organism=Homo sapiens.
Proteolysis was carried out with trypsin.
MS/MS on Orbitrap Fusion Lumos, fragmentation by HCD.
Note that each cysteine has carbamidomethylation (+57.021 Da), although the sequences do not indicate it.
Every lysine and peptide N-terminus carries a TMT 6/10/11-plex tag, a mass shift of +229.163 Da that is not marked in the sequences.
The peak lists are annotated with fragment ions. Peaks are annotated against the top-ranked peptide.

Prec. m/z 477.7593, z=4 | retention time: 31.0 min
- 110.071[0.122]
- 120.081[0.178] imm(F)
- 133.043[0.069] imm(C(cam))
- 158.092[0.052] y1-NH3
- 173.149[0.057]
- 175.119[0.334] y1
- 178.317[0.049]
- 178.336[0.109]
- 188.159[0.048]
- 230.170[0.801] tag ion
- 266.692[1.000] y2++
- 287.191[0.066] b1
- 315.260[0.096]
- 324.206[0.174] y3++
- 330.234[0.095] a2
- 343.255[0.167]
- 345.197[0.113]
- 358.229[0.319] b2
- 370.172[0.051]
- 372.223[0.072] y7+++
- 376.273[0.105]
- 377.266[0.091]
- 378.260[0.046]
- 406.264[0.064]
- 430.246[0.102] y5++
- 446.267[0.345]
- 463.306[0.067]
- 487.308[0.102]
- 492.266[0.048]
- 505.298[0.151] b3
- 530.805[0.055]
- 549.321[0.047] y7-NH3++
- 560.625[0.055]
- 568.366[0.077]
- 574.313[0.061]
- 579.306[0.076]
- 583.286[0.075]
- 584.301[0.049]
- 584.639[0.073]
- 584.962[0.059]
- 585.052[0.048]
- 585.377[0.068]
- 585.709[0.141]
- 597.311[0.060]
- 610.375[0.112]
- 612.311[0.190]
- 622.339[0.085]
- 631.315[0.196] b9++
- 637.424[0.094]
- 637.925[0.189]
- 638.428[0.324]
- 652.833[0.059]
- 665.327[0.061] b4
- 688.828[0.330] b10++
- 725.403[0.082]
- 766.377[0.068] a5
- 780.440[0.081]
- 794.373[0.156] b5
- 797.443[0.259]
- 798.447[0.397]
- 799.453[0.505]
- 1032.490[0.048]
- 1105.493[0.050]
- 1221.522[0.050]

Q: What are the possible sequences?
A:
#1 GAFCEVRPDDKR (prob. 0.99)

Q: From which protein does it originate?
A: Protein O-GlcNAcase (OGA, O60502), residues 875 to 886.

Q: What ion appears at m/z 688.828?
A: What appears at m/z 688.828 is b10++, namely the first 10 residues (GAFCEVRPDD), charge 2+.